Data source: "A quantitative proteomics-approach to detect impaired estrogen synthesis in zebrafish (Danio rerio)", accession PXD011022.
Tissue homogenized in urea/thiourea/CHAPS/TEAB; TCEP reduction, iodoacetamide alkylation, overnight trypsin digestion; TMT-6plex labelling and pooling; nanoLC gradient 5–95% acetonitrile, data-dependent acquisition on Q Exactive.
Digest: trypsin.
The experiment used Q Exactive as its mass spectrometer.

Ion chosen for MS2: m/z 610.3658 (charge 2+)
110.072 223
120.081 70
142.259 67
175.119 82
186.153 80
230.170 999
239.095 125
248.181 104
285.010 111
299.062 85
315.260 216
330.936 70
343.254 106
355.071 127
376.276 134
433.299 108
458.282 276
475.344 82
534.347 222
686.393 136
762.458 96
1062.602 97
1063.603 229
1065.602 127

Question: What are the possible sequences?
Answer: [+229.1629]-IDLDTGK[+229.1629]
Estimated probability: 99%

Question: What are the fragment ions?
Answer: 230.17 is cleaved tag, 315.26 is a1, 343.25 is b1, 376.28 is y1, 433.30 is y2, 458.28 is b2, 534.35 is y3, 686.39 is b4, 762.46 is y5

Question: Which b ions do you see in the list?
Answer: b1, b2 and b4.

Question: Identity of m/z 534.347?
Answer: Assignment for m/z 534.347: y3, i.e. the last 3 residues (TGK), charge 1+.

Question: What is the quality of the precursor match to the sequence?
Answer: Against the calculated m/z of 610.3686, the error is -4.5 ppm.

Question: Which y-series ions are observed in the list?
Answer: y1, y2, y3 and y5.